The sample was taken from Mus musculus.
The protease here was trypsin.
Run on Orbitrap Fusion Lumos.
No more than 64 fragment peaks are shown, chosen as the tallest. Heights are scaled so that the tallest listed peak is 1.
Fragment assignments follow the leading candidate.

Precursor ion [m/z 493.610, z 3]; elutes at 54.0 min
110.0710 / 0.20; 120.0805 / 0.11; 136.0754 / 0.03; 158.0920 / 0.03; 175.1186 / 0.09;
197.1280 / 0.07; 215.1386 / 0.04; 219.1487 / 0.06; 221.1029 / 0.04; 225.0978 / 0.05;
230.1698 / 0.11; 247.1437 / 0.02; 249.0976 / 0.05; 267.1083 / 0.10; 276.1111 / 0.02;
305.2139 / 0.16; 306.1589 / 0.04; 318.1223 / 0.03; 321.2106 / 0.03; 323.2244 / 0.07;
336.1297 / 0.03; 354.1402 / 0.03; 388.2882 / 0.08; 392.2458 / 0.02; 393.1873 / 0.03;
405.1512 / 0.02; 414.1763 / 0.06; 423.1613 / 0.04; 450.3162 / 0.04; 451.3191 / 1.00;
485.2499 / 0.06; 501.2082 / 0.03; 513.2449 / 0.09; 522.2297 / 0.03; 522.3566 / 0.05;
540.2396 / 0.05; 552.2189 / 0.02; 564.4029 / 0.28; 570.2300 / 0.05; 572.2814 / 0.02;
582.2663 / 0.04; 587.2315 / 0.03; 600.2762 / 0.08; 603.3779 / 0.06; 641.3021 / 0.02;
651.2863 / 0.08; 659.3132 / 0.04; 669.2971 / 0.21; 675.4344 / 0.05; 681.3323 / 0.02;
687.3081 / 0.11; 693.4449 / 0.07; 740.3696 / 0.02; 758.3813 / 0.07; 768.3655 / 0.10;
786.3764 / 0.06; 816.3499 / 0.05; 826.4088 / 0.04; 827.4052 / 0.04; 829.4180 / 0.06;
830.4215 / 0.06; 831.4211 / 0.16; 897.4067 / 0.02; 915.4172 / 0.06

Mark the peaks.
110.07 imm(H); 120.08 imm(F); 219.15 a2; 225.10 internal HS; 247.14 b2; 249.10 internal EH-H2O; 267.11 internal EH; 305.21 whole tag; 336.13 internal EHS-H2O; 354.14 internal EHS; 414.18 internal FEH; 451.32 y1; 485.25 a4; 501.21 internal FEHS; 513.24 b4; 564.40 y2; 572.28 a5; 582.27 b5-H2O; 600.28 b5; 659.31 a6; 669.30 b6-H2O; 675.43 y3-H2O; 687.31 b6; 693.44 y3; 758.38 a7; 768.37 b7-H2O; 786.38 b7; 897.41 b8-H2O; 915.42 b8

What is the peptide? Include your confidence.
VFEHSSVELK[+304.2071]
Conf.: 0.99

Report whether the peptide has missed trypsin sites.
None present.